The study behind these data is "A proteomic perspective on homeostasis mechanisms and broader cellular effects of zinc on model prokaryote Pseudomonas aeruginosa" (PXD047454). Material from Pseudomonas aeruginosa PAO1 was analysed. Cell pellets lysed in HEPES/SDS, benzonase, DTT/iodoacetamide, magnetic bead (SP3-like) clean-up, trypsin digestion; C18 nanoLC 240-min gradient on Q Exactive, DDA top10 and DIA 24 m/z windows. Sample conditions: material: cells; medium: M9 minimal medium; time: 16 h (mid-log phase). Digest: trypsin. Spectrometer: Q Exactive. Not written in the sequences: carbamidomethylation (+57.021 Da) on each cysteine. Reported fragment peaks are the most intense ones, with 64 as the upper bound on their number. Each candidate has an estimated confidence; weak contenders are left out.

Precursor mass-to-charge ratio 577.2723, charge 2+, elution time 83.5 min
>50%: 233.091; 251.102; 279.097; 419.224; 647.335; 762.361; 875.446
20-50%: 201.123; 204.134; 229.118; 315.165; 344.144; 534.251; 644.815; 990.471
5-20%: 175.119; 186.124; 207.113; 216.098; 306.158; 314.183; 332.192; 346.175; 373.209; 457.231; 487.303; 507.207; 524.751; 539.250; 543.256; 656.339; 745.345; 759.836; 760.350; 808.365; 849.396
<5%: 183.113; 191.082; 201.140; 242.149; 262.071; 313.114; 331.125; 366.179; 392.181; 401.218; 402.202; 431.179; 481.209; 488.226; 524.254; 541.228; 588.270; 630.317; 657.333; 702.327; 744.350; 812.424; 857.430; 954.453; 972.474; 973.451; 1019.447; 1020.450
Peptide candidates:
1. YDLDLDSQGK, high
PTMs: none | Theoretical neutral mass: 1152.5299 Da | Matched intensity: 72% | Source protein: LPS-assembly protein LptD (lptD, Q9I5U2) | Location: 577-586 | Taxon: Pseudomonas aeruginosa | Observed mass: 1152.530 Da
Fragment matches: 186.124 y2-H2O | 201.123 internal-DL-CO | 204.134 y2 | 216.098 internal-SQ | 229.118 internal-DL | 251.102 a2 | 279.097 b2 | 313.114 internal-DSQ-H2O | 314.183 y3-H2O | 315.165 y3-NH3 | 331.125 internal-DSQ | 332.192 y3 | 344.144 internal-DLD | 392.181 b3 | 401.218 y4-H2O | 402.202 y4-NH3 | 419.224 y4 | 431.179 internal-DLDS | 457.231 internal-DLDL | 507.207 b4 | 534.251 y5 | 647.335 y6 | 744.350 y7-H2O | 762.361 y7 | 857.430 y8-H2O | 875.446 y8 | 973.451 y9-NH3 | 990.471 y9